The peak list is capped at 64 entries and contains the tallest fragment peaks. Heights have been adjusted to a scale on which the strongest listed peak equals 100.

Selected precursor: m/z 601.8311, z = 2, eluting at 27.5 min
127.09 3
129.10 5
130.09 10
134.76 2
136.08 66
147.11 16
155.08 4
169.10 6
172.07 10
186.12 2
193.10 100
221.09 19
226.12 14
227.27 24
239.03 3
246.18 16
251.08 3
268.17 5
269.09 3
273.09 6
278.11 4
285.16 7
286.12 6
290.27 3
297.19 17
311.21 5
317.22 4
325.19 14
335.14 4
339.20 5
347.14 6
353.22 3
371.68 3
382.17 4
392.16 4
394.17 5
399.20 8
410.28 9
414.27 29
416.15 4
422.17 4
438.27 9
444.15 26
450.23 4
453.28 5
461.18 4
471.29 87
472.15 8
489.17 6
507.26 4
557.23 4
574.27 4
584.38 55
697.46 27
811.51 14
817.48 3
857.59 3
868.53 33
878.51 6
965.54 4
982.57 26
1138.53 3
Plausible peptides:
1. GYNGNLLGPAVK - almost certain, 99%
Modifications: none | Molecular formula: C54H87N15O16 | Precursor mass error: +1.8 ppm | Share of listed intensity explained: 77% | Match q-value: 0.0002 | Cleavage: one end was not made by the enzyme | Residues the ladder does not order: G1-Y2
Matched peaks: 127.09 (internal GP-CO), 129.10 (y1-H2O), 130.09 (y1-NH3), 136.08 (immonium Y), 147.11 (y1), 155.08 (internal GP), 169.10 (internal PA), 172.07 (internal NG), 193.10 (a2), 221.09 (b2), 226.12 (internal GPA), 246.18 (y2), 268.17 (internal LGP), 278.11 (internal YN), 285.16 (internal GNL), 286.12 (internal NGN), 317.22 (y3), 325.19 (internal GPAV), 335.14 (b3), 339.20 (internal LGPA), 392.16 (b4), 399.20 (internal NGNL), 414.27 (y4), 471.29 (y5), 489.17 (b5-NH3), 584.38 (y6), 697.46 (y7), 811.51 (y8), 868.53 (y9), 965.54 (y10-NH3), 982.57 (y10)

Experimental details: Protease for the digest: trypsin. The method of fragmentation was HCD.